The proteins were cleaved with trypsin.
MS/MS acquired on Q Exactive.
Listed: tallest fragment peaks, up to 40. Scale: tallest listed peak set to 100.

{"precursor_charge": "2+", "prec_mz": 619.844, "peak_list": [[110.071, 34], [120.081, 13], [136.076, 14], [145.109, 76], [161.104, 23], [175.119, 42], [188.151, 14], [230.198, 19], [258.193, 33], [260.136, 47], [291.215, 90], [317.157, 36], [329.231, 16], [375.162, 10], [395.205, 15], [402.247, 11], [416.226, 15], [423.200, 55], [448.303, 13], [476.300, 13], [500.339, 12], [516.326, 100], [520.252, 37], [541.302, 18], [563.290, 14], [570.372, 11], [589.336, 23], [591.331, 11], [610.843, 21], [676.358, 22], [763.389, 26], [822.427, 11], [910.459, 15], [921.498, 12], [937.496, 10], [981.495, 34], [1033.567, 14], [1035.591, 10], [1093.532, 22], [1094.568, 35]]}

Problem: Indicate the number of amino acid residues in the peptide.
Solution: Peptide length = 8 residues.

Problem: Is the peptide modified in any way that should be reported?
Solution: Yes, the following: an iTRAQ 4-plex tag on the N-terminus, carbamidomethylation on C5 and an iTRAQ 4-plex tag on K8.

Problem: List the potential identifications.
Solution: [iTRAQ4plex]-IAFSC[Carbamidomethyl]PQK[iTRAQ4plex]
Match confidence: 99%
Runners-up: none close

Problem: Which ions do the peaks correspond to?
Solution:
mz,ion
120.08,immonium F
145.11,cleaved tag
230.20,a1
258.19,b1
291.22,y1
329.23,b2
402.25,y2-NH3
448.30,a3
476.30,b3
516.33,y3
610.84,p-H2O++
676.36,y4
763.39,y5
910.46,y6
981.50,y7

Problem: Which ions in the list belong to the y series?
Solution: y1, y3, y4, y5, y6 and y7.

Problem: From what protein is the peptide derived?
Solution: Glyoxalase domain-containing protein 4 (Glod4, Q9CPV4), residues 202 to 209.

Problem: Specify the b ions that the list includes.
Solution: b1, b2 and b3.

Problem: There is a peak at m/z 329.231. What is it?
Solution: mz=329.231; ion=b2; description=the first 2 residues (IA), charge 1+